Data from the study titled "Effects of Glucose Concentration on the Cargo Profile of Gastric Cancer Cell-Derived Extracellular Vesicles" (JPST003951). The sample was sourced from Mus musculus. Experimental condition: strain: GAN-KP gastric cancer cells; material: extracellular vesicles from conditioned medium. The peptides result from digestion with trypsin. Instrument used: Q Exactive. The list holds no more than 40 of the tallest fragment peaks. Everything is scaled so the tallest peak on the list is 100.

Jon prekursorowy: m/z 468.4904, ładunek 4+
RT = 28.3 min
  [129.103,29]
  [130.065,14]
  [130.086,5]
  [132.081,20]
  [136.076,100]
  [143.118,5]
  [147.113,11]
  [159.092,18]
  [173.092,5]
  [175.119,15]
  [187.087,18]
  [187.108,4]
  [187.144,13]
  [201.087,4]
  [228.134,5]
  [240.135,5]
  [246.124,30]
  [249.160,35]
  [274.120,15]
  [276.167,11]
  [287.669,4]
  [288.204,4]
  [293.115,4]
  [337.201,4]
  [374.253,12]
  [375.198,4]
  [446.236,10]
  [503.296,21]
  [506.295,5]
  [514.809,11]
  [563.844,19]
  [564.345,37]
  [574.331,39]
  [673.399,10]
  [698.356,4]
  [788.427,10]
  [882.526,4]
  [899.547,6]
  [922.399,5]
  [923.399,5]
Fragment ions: 129.103 = y1-H2O, 130.086 = y1-NH3, 136.076 = Y immonium, 147.113 = y1, 159.092 = W immonium, 173.092 = internal AE-CO, 201.087 = internal AE, 249.160 = a2, 287.669 = y5(2+), 293.115 = internal YE, 337.201 = y6(2+), 374.253 = y3, 503.296 = y4, 574.331 = y5, 673.399 = y6, 788.427 = y7
Interpretation: YLAEKYEWDVAEARK
How sure: 90%
Close rivals: none
Modified residues: none
Formula: C86H127N21O26
Theoretical neutral mass: 1869.9261 Da
Mass error: +3.4 ppm
Cleavages seen: 6 of 14
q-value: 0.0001
Taxon: Mus musculus
Measured neutral mass: 1869.932 Da